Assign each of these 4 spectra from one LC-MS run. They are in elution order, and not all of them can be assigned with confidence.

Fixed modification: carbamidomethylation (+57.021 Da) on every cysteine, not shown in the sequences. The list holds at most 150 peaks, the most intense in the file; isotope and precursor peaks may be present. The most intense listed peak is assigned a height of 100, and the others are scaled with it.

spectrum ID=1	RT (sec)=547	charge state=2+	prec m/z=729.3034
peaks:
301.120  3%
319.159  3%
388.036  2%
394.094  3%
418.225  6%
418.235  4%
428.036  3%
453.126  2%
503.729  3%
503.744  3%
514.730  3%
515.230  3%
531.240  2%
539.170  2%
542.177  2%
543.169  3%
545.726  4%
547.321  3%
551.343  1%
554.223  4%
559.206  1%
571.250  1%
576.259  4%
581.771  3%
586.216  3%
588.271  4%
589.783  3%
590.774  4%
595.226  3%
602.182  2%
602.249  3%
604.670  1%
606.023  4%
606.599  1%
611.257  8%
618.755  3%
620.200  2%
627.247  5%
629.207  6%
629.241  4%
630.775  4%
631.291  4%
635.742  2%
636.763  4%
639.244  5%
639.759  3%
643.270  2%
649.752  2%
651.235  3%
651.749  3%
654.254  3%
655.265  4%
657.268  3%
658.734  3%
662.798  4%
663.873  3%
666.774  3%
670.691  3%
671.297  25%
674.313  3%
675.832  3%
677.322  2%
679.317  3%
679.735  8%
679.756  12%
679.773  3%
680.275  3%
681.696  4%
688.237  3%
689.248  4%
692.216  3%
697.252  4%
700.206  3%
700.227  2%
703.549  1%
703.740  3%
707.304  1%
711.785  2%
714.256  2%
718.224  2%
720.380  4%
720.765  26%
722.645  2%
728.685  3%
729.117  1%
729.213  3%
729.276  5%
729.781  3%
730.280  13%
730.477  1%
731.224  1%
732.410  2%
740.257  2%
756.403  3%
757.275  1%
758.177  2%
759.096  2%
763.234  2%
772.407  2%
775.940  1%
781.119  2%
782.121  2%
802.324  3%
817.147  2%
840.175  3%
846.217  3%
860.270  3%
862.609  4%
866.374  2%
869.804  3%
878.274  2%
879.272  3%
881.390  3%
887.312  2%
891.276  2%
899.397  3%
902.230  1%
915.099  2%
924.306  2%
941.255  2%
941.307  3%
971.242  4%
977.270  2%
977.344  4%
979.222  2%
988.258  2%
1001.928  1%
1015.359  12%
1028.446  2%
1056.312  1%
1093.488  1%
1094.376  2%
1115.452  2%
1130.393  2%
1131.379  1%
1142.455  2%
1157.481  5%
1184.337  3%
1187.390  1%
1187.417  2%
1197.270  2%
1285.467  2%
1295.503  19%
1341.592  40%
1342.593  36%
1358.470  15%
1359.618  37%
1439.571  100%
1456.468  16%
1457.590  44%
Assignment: QGDEESENS[+79.9663]VKR
Match confidence: likely
Close rivals: QGDEES[+79.9663]ENSVKR (long shot)
The doubt is over which residue is modified.
Peak labels, assuming the first: 1457.590 p, 629.207 b6-NH3, 1157.481 y9, 636.763 y10++, 515.230 y8++ isotope, 899.397 y7, 301.120 b3, 881.390 y7-H2O, 514.730 y8++, 1028.446 y8, 542.177 b5-NH3, 1056.312 b9, 559.206 b5, 757.275 b7-H2O

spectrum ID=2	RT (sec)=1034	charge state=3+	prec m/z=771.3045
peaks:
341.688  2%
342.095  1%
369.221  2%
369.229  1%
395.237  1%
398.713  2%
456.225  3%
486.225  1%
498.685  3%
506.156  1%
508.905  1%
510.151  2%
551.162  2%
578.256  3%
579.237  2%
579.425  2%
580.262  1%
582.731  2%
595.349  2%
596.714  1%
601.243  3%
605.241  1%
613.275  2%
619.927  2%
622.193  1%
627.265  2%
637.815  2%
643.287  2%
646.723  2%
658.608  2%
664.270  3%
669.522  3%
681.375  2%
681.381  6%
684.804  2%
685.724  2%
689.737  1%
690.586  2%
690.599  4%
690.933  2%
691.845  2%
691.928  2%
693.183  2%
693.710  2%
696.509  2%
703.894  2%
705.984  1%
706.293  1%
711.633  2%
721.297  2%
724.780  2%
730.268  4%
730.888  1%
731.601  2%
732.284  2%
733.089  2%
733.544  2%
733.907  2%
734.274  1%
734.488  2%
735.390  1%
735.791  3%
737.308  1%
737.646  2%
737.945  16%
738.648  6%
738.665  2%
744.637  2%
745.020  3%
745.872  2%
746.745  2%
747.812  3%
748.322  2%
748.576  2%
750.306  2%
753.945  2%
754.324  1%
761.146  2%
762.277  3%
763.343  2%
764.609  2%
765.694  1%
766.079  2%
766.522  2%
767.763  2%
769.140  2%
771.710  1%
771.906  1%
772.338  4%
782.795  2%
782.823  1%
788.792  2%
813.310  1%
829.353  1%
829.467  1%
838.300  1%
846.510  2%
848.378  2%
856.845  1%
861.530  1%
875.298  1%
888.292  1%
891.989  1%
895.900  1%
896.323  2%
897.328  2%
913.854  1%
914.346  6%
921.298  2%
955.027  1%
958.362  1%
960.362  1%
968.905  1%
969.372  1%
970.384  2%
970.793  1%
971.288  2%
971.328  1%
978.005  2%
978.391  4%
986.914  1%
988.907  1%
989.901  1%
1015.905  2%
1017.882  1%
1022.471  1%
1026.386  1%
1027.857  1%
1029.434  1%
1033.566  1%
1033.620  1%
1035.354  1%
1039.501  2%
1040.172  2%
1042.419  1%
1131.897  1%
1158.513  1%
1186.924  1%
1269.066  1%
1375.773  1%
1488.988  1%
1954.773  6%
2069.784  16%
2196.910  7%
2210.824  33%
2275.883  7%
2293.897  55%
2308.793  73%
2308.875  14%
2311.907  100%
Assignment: ELDQDM[+15.9949]VT[+79.9663]EDEDDPGSHKR
Match confidence: very likely
Close rivals: none
Peak labels: 2311.907 p, 2069.784 y17, 1954.773 y16, 681.381 y6, 738.648 p-H3PO4+++, 690.599 y17+++, 730.268 b6-H2O, 601.243 b5, 578.256 y10++, 456.225 y8++, 398.713 y7++, 724.780 y12-NH3++, 690.933 y17+++ isotope, 1026.386 y17-H2O++, 782.823 y13++, 486.225 b4, 1022.471 y9-H2O, 829.353 b7-H2O, 913.854 y15++, 969.372 y16-NH3++

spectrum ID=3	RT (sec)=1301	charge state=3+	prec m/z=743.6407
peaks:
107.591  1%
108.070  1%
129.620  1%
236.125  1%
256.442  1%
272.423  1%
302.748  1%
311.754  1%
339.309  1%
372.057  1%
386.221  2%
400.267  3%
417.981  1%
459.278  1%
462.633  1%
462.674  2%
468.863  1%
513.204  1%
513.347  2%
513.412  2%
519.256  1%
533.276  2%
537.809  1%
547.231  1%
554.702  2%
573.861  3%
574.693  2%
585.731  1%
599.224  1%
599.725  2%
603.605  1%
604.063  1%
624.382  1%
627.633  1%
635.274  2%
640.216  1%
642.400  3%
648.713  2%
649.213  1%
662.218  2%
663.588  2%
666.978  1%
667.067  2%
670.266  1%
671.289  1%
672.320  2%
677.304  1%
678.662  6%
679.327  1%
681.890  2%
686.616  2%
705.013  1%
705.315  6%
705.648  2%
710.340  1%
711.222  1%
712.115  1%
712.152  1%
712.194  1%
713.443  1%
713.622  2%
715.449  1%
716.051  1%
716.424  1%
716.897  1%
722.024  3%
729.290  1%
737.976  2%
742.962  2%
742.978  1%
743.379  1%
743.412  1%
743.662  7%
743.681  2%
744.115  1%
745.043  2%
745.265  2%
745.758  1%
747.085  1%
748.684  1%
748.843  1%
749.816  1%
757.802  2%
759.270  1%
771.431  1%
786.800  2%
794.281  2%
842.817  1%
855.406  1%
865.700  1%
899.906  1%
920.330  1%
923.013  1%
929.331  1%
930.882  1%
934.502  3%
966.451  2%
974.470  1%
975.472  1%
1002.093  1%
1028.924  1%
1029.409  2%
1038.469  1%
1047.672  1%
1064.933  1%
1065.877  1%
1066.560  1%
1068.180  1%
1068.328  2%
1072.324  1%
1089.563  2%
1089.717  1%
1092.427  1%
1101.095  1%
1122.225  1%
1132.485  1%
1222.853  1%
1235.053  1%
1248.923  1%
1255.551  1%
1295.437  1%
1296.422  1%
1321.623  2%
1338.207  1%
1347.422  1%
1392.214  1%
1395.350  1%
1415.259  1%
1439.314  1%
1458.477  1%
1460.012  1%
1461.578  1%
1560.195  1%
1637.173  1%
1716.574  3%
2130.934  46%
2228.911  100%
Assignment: TAS[+79.9663]ETRS[+79.9663]EGSEYEEIPKR
Match confidence: long shot
Close rivals: TAS[+79.9663]ETRSEGS[+79.9663]EYEEIPKR (long shot); TASETRS[+79.9663]EGS[+79.9663]EYEEIPKR (long shot); T[+79.9663]ASETRS[+79.9663]EGSEYEEIPKR (long shot)
The doubt is over which residue is modified.
Peak labels, assuming the first: 2228.911 p, 1716.574 b14, 934.502 y7, 642.400 y5, 400.267 y3, 794.281 b13++, 737.976 p-NH3+++, 513.347 y4, 386.221 y6++, 599.725 b11-H3PO4++ isotope, 745.265 b13-H3PO4++, 574.693 b10-H2O++, 462.674 b8-H3PO4++, 599.224 b11-H3PO4++, 1028.924 y16++, 771.431 y6, 624.382 y5-H2O, 1458.477 b12, 1295.437 b11

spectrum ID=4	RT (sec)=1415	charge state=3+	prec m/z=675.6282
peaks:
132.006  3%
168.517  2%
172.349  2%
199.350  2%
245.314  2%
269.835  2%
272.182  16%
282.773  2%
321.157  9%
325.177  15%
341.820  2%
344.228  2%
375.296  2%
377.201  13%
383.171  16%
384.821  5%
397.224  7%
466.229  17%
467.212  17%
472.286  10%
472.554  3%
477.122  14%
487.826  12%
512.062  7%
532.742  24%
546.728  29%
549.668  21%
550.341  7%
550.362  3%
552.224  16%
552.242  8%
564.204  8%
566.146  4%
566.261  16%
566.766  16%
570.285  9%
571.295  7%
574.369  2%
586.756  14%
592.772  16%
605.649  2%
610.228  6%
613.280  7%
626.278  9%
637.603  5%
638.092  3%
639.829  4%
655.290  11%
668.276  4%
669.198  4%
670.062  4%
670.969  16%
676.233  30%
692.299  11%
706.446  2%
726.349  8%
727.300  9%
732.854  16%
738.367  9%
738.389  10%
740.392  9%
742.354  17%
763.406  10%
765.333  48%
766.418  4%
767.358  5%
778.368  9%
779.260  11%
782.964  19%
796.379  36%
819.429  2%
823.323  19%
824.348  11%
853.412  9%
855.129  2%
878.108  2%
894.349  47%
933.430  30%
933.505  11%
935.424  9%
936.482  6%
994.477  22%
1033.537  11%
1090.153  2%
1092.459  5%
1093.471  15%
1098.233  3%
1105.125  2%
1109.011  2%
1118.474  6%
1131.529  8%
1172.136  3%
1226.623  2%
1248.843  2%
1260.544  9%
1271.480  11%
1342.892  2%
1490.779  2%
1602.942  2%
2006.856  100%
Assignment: SDKS[+79.9663]PDLAPTPAPQST[+79.9663]PR
Match confidence: long shot
Close rivals: S[+79.9663]DKSPDLAPTPAPQST[+79.9663]PR (long shot); SDKS[+79.9663]PDLAPTPAPQS[+79.9663]TPR (long shot); S[+79.9663]DKSPDLAPTPAPQS[+79.9663]TPR (long shot)
The doubt is over which residue is modified.
Peak labels, assuming the first: 765.333 y6, 894.349 b8, 796.379 b8-H3PO4, 933.430 y8, 546.728 b10++, 994.477 b10-H3PO4, 823.323 b7, 467.212 y8++, 592.772 y11-H2O++, 566.261 y10++, 566.766 y10++ isotope, 383.171 y6++, 586.756 b11-NH3++, 1033.537 y10-H3PO4, 738.389 y7-H3PO4, 1260.544 b12, 1131.529 y10, 936.482 y9-H3PO4, 1092.459 b10, 668.276 y5

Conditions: Taxonomy: Homo sapiens. The sample: strain: HEK293T; material: cell lysate; extract: TiO2 phosphopeptide enrichment; genotype: GFP only (control). The proteins had been digested by trypsin.